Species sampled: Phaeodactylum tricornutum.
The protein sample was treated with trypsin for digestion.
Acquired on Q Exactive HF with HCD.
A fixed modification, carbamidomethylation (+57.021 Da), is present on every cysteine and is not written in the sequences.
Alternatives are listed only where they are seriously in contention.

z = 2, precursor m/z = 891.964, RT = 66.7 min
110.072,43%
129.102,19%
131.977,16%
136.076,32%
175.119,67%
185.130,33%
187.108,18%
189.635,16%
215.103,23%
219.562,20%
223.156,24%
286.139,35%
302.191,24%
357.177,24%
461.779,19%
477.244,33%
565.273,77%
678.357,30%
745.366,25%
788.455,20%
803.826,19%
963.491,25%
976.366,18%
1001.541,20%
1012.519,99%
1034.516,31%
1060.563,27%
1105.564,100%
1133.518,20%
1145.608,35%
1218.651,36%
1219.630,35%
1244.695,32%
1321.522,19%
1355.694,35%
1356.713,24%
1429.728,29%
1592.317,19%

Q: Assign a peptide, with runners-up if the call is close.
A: DVAAAHIAAAYLPEASGR
Chance of being right: 0.99
Other candidates: none in contention

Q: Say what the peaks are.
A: 175.119 is y1; 963.491 is y9; 1105.564 is y11; 1218.651 is y12; 215.103 is b2; 286.139 is b3; 357.177 is b4; 565.273 is b6; 678.357 is b7; 187.108 is a2; 185.130 is internal-IA; 110.072 is Imm-H; 136.076 is Imm-Y